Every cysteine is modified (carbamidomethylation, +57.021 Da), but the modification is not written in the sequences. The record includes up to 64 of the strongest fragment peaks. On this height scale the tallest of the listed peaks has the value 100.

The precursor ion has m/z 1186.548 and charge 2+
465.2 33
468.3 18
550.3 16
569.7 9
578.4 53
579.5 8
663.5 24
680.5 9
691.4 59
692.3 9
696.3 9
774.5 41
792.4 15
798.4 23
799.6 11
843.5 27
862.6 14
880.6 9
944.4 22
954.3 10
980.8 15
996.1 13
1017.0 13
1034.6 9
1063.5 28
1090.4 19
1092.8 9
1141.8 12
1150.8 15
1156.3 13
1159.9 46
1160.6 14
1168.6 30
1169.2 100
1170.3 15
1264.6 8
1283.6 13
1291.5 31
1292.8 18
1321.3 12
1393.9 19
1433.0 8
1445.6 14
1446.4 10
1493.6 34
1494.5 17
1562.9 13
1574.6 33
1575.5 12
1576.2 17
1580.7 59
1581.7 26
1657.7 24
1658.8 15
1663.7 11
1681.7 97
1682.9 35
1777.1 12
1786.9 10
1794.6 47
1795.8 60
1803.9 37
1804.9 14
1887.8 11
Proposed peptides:
1) (+26)-HGDEIITSTTSNYETQTFSSK, 0.75
Observed mass: 2371.081 Da
Fragment ions: 465.2 (b4); 468.3 (y4); 550.3 (a5); 578.4 (b5); 579.5 (b5 isotope); 691.4 (b6); 692.3 (b6 isotope); 774.5 (b7-18); 792.4 (b7); 798.4 (y7); 1063.5 (b10-18); 1090.4 (y9); 1168.6 (b11); 1264.6 (b12-18); 1291.5 (y11); 1445.6 (b13); 1446.4 (b13 isotope); 1493.6 (y13); 1494.5 (y13 isotope); 1574.6 (b14); 1575.5 (b14 isotope); 1580.7 (y14); 1581.7 (y14 isotope); 1657.7 (b15-18); 1658.8 (b15-18 isotope); 1663.7 (y15-18); 1681.7 (y15); 1682.9 (y15 isotope); 1786.9 (b16-17); 1794.6 (y16); 1795.8 (y16 isotope); 1803.9 (b16); 1804.9 (b16 isotope); 1887.8 (b17-17)

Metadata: Sample from Homo sapiens. CHAPS lysis, anti-NRBP1/2 or IgG immunoprecipitation on Protein G Dynabeads, 4–12% Bis-Tris gel, in-gel trypsin digestion; nanoLC C18 on LTQ Orbitrap XL (TOP5) or Orbitrap Elite (TOP25), data-dependent acquisition. Sample conditions: strain: MCF-7; material: cells; extract: immunoprecipitate, in-gel trypsin digest. Protease for the digest: trypsin. Fragment masses are of low resolution, good to about 0.5 m/z.